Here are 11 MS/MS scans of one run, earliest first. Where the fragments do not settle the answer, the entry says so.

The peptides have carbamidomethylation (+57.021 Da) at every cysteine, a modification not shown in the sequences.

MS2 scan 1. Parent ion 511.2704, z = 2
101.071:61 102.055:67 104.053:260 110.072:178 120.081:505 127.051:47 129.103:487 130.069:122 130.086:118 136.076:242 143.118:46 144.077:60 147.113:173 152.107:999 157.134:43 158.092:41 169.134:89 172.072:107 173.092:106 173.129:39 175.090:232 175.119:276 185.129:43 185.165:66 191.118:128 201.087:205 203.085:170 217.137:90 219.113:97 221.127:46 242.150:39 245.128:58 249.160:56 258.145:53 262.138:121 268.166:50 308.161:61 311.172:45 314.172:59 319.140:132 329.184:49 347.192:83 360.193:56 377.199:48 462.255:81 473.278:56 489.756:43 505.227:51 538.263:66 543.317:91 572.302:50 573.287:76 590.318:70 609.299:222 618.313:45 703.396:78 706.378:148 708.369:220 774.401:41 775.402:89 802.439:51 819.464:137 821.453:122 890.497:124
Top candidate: MALYK(cr)AEK
Probability correct: 90%
Next best: none
What each peak is: imm(E) 102.06 | imm(M) 104.05 | y1-H2O 129.10 | y1-NH3 130.09 | imm(Y) 136.08 | y1 147.11 | a2 175.09 | b2 203.09 | y2-H2O 258.15 | y3-H2O 329.18 | y3 347.19 | LYK(cr) internal 473.28 | y4 543.32 | y5 706.38 | y6-NH3 802.44 | y6 819.46 | y7 890.50
Looks chimeric with: AEIVASFER, 2+, precursor 511.27. Ions: y1 175.12 | b2 201.09 | b3 314.17 | y4 538.26 | y5 609.30 | y6 708.37 | y7 821.45

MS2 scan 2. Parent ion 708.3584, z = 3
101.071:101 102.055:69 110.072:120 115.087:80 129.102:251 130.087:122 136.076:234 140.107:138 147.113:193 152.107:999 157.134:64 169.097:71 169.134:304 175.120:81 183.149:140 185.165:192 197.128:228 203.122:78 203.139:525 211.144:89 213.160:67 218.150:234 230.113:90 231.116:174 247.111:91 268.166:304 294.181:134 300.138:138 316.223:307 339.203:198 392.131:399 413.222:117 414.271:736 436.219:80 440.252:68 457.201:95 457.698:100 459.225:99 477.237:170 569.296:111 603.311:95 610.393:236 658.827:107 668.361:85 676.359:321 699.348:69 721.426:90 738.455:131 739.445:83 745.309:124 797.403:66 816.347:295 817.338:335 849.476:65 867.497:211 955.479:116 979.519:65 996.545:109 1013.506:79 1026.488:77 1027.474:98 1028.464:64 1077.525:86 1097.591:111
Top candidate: YQQHGMAPLTQ(deam)EQK(cr)PVAK
Probability correct: 90%
Next best: none
What each peak is: imm(Q) 101.07 | imm(E) 102.06 | imm(H) 110.07 | y1-H2O 129.10 | y1-NH3 130.09 | imm(Y) 136.08 | y1 147.11 | y2 218.15 | PVA internal 268.17 | MAP internal 300.14 | MAPL internal 413.22 | y4 414.27 | b8^2+ 457.20 | b8^2+ isotope 457.70 | y5 610.39 | y6-NH3 721.43 | y6 738.46 | b6 745.31 | b7 816.35 | y7-H2O 849.48 | y7 867.50 | y8-NH3 979.52 | y8 996.55 | b9 1026.49 | y9 1097.59

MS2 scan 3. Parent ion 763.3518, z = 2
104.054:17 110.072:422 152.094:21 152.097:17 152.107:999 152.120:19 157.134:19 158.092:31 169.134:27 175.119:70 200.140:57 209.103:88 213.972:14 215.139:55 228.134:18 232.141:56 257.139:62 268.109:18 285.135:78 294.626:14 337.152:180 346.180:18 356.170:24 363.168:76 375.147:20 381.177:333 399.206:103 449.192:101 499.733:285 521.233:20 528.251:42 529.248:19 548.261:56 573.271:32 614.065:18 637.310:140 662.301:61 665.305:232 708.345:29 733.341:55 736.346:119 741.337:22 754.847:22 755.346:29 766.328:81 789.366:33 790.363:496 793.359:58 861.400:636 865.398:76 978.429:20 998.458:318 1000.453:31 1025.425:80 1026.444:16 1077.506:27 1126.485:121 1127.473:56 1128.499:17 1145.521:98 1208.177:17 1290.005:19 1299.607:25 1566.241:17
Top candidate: MAK(cr)TCVGSTWCR picked at isotope +1
Probability correct: 40%
Next best: something else [60%]
What each peak is: imm(M) 104.05 | y1-NH3 158.09 | y1 175.12 | b3 399.21 | y3 521.23 | b6-H2O 741.34 | y6 766.33 | y7 865.40 | y8 1025.43 | y9 1126.49

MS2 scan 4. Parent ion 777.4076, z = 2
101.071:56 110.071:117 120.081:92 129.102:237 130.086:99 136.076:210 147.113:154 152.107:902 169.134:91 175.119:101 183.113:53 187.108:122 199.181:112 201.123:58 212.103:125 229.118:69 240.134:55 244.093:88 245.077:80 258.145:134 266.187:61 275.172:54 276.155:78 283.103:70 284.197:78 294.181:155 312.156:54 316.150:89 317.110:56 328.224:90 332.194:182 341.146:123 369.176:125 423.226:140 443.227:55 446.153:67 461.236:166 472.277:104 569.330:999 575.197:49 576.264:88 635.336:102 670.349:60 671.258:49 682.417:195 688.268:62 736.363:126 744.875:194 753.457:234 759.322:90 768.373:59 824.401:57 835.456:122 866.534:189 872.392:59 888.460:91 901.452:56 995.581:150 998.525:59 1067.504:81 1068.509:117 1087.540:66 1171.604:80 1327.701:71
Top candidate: IN(deam)SNEELALPK(cr)EK
Probability correct: 90%
Next best: none
What each peak is: y1-H2O 129.10 | y1-NH3 130.09 | y1 147.11 | a2 201.12 | b2 229.12 | y2-H2O 258.15 | y2 276.16 | b3 316.15 | N(deam)SN internal 317.11 | PK(cr)E internal 423.23 | N(deam)SNE internal 446.15 | y3 472.28 | y4 569.33 | b6-NH3 671.26 | y5 682.42 | b6 688.27 | y6 753.46 | y7 866.53 | b8 872.39 | y8 995.58

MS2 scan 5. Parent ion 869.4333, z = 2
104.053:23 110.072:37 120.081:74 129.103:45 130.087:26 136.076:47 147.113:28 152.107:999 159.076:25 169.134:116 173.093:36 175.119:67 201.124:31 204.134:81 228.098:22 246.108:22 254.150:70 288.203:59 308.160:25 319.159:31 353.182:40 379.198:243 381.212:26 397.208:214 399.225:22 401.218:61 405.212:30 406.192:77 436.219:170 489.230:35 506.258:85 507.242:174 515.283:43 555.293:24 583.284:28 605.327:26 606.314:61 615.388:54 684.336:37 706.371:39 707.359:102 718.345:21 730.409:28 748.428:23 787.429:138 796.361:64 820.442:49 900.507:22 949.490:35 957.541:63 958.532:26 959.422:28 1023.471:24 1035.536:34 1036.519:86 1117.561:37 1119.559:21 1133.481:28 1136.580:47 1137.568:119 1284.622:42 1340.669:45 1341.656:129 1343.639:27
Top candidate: EAK(cr)GFTSEITVTSN(deam)GK
Probability correct: 90%
Next best: none
What each peak is: imm(F) 120.08 | y1-H2O 129.10 | y1-NH3 130.09 | y1 147.11 | a2 173.09 | TV internal 201.12 | y2 204.13 | K(cr)G internal 254.15 | y3 319.16 | b3-H2O 379.20 | b3 397.21 | K(cr)GF internal 401.22 | y4 406.19 | b4-H2O 436.22 | y5-H2O 489.23 | y5 507.24 | b5-H2O 583.28 | y6 606.31 | b6-H2O 684.34 | y7 707.36 | y8 820.44 | y9 949.49 | y10 1036.52 | y11-H2O 1119.56 | y11 1137.57 | y12 1284.62 | y13 1341.66

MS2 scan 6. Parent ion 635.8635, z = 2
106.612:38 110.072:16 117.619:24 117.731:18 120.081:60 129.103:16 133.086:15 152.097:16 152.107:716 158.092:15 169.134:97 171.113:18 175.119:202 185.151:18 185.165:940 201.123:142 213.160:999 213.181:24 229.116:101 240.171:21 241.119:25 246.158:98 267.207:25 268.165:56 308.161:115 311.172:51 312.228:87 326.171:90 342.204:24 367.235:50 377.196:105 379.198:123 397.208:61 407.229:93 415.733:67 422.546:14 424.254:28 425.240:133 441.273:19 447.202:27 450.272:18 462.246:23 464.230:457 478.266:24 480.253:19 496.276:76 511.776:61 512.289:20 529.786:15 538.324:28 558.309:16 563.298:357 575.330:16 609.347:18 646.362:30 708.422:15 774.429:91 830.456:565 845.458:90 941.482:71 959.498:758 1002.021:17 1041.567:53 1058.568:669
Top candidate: VLVEK(cr)AVSMAR
Probability correct: 90%
Next best: none
What each peak is: y1-NH3 158.09 | AV internal 171.11 | y1 175.12 | a2 185.17 | b2 213.16 | K(cr)A-CO internal 240.17 | y2 246.16 | K(cr)A internal 268.17 | EK(cr)-H2O internal 308.16 | b3 312.23 | EK(cr) internal 326.17 | LVE internal 342.20 | K(cr)AV internal 367.24 | y3 377.20 | EK(cr)A-H2O internal 379.20 | EK(cr)A internal 397.21 | VEK(cr)-H2O internal 407.23 | y7^2+ 415.73 | VEK(cr) internal 425.24 | b4 441.27 | y4-NH3 447.20 | y4 464.23 | y8^2+ 480.25 | VEK(cr)A internal 496.28 | y9^2+ 529.79 | LVEK(cr) internal 538.32 | y5 563.30 | y7 830.46 | y8-H2O 941.48 | y8 959.50 | y9 1058.57

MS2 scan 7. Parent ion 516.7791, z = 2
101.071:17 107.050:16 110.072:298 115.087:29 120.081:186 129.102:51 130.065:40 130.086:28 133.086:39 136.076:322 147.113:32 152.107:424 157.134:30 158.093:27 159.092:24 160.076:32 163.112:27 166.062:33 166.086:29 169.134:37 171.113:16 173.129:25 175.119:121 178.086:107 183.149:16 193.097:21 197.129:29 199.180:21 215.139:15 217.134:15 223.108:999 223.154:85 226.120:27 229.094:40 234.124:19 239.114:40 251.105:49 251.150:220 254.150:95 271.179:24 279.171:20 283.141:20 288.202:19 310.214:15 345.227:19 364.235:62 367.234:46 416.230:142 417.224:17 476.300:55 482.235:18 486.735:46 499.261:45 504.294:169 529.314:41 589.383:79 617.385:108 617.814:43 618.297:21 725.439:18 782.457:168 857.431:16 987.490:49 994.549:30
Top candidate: SYGK(cr)IHLF
Probability correct: 75%
Next best: something else [25%]
What each peak is: imm(H) 110.07 | imm(F) 120.08 | imm(Y) 136.08 | y1 166.09 | a2 223.11 | IH-CO internal 223.15 | b2 251.11 | IH internal 251.15 | GK(cr) internal 254.15 | y2 279.17 | K(cr)I internal 310.21 | IHL internal 364.24 | GK(cr)I internal 367.23 | y3 416.23 | GK(cr)IH internal 504.29 | y4 529.31 | y5 725.44 | y6 782.46

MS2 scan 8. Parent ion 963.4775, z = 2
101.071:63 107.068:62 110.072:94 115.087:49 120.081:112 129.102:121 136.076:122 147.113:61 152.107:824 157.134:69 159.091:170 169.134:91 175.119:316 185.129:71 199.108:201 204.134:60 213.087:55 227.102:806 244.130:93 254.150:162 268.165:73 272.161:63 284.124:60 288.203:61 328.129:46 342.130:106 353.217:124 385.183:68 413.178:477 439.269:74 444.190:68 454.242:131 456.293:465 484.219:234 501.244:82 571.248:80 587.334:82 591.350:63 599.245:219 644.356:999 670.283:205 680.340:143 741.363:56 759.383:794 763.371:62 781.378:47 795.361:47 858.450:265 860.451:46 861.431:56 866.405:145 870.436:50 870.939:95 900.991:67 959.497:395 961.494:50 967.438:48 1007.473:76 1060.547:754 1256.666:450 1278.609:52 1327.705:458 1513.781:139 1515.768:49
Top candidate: ADPEWAK(cr)TTVN(deam)GMPALR
Probability correct: 90%
Next best: none
What each peak is: AL-CO internal 157.13 | imm(W) 159.09 | y1 175.12 | AL internal 185.13 | PE-CO internal 199.11 | DP internal 213.09 | PE internal 227.10 | AK(cr) internal 268.17 | b3 284.12 | y2 288.20 | DPE internal 342.13 | y4-NH3 439.27 | WAK(cr) internal 454.24 | y4 456.29 | PEWA internal 484.22 | a5 571.25 | y5 587.33 | b5 599.25 | y6 644.36 | b6 670.28 | PEWAK(cr) internal 680.34 | y7 759.38 | y8 858.45 | y15-H2O^2+ 861.43 | b7 866.41 | y15^2+ 870.44 | y15^2+ isotope 870.94 | y9 959.50 | y10 1060.55 | y11 1256.67 | y12 1327.71 | y13 1513.78

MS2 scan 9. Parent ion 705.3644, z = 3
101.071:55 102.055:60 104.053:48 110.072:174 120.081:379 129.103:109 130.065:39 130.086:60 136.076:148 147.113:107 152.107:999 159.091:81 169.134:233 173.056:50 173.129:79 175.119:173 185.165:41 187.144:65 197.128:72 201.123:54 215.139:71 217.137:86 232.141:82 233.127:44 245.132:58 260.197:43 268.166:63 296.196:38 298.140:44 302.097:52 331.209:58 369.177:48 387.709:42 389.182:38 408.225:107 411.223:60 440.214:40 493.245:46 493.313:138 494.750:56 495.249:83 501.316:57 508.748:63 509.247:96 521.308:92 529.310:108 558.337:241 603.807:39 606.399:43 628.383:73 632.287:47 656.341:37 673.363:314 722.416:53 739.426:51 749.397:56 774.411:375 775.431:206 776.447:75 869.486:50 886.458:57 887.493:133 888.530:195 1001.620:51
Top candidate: LMDSIAK(cr)GDEVLTN(deam)GGLVGR
Probability correct: 40%
Next best: something else [60%]
What each peak is: imm(E) 102.06 | imm(M) 104.05 | y1 175.12 | a2 217.14 | y2 232.14 | b2 245.13 | GDE internal 302.10 | y3 331.21 | K(cr)GD internal 369.18 | y8^2+ 387.71 | AK(cr)GD internal 440.21 | y5 501.32 | y6 558.34 | y7-NH3 656.34 | y7 673.36 | y8 774.41 | y9-H2O 869.49 | y9 887.49

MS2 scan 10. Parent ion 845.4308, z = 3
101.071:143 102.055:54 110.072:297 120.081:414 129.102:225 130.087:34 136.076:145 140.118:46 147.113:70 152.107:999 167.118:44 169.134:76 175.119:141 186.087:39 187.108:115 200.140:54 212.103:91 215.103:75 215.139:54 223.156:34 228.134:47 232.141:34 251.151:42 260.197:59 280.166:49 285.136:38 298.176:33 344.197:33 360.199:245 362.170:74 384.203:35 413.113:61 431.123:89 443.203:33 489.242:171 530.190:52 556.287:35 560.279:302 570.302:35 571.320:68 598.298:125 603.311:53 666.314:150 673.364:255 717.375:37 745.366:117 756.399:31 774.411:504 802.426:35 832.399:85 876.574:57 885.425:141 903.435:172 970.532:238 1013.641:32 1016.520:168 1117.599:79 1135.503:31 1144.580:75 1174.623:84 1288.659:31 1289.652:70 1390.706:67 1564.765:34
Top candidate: DVFVHFSAIQTN(deam)GFK(cr)TLAEGQR
Probability correct: 85%
Next best: something else [15%]
What each peak is: imm(Q) 101.07 | imm(E) 102.06 | imm(H) 110.07 | imm(F) 120.08 | y1 175.12 | GQ internal 186.09 | a2 187.11 | b2 215.10 | TL internal 215.14 | K(cr)T-H2O internal 280.17 | HF internal 285.14 | K(cr)T internal 298.18 | FK(cr) internal 344.20 | y3 360.20 | b3 362.17 | FVH internal 384.20 | HFSA internal 443.20 | y4 489.24 | y5 560.28 | a5 570.30 | b5 598.30 | y6 673.36 | a6 717.38 | b6 745.37 | y7-H2O 756.40 | y7 774.41 | b7 832.40 | b8-H2O 885.43 | b8 903.44 | y8 970.53 | b9 1016.52 | y9 1117.60 | b10 1144.58 | y10 1174.62 | y11 1289.65 | y12 1390.71

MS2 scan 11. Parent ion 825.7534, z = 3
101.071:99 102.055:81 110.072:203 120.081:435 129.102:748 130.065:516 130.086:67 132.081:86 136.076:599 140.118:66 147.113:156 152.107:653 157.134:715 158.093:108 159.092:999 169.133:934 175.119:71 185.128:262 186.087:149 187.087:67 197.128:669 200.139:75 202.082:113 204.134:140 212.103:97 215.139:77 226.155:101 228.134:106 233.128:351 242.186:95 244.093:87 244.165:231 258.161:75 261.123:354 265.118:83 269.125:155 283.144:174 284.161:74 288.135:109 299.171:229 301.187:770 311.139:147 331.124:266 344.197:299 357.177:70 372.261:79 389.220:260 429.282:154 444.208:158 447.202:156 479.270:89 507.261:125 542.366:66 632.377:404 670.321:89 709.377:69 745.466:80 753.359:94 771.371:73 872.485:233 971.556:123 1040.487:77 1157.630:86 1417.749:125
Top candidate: PVFYYTWTPYWVSNELKPGK
Probability correct: 99%
Next best: none
What each peak is: imm(E) 102.06 | imm(F) 120.08 | y1-H2O 129.10 | y1-NH3 130.09 | imm(Y) 136.08 | y1 147.11 | imm(W) 159.09 | a2 169.13 | b2 197.13 | SN internal 202.08 | y2 204.13 | KP internal 226.16 | PY-CO internal 233.13 | LK internal 242.19 | NE internal 244.09 | PY internal 261.12 | YT internal 265.12 | FY-CO internal 283.14 | y3-NH3 284.16 | TW internal 288.14 | y3 301.19 | FY internal 311.14 | SNE internal 331.12 | b3 344.20 | NEL internal 357.18 | y4 429.28 | SNEL internal 444.21 | PYW internal 447.20 | b4 507.26 | y5 542.37 | b5 670.32 | y12^2+ 709.38 | b6-H2O 753.36 | b6 771.37 | y8 872.49 | y9 971.56 | b8-H2O 1040.49 | y10 1157.63 | y12 1417.75

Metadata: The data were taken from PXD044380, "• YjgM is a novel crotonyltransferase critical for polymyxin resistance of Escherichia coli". This sample is of Escherichia coli origin. The sample: material: whole-cell protein; genotype: wild type; extract: crotonyl-lysine peptide enrichment. The protein sample was treated with trypsin for digestion. The spectra come from Q Exactive, and fragmentation was by HCD.